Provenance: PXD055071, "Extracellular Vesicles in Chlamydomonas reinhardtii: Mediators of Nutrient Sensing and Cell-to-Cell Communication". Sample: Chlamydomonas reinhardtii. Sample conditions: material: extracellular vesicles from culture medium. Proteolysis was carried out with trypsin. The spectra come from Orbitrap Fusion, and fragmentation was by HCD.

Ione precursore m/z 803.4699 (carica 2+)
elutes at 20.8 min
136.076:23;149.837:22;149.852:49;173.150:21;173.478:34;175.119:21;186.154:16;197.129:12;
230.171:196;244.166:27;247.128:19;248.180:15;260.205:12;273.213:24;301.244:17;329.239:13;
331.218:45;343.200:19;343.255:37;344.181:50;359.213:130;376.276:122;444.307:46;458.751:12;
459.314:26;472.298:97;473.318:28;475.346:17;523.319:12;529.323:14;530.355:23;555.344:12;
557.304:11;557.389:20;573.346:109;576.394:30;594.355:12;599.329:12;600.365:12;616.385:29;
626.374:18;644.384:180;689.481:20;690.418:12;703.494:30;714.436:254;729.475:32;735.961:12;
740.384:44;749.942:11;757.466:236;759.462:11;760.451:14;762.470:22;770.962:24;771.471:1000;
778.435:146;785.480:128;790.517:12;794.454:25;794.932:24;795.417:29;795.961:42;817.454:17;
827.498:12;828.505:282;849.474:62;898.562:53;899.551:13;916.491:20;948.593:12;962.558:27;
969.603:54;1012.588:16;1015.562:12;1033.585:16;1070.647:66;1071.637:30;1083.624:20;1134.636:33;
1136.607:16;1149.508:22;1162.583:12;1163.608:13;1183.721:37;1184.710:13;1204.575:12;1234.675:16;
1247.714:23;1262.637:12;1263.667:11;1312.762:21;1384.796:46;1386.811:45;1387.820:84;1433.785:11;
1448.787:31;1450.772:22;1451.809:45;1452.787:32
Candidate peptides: {"[TMT6plex]-EITALAPSAM[Oxidation]K[TMT6plex]": "almost certain"}
Mods: a TMT 6/10/11-plex tag on the N-terminus, oxidation on M10 and a TMT 6/10/11-plex tag on K11 | Theoretical neutral mass: 1604.9213 Da | Mass error: +2.4 ppm | Intensity explained: 67% | Bonds covered: 9 of 10 | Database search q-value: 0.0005 | Protein match: Actin (P53498) | Stretches of unproven order: P7-S8
Peak identities: 230.171 cleaved tag, 331.218 a1, 359.213 b1, 376.276 y1, 444.307 a2, 459.314 y2-CH4SO, 472.298 b2, 523.319 y2, 555.344 b3-H2O, 573.346 b3, 594.355 y3, 616.385 a4, 626.374 b4-H2O, 644.384 b4, 714.436 y5-CH4SO, 729.475 a5, 757.466 b5, 771.471 p-CH4SO^2, 778.435 y5, 794.454 p-H2O^2, 828.505 b6, 849.474 y6, 898.562 y7-CH4SO, 962.558 y7, 1012.588 b8, 1033.585 y8, 1070.647 y9-CH4SO, 1083.624 b9, 1134.636 y9, 1183.721 y10-CH4SO, 1247.714 y10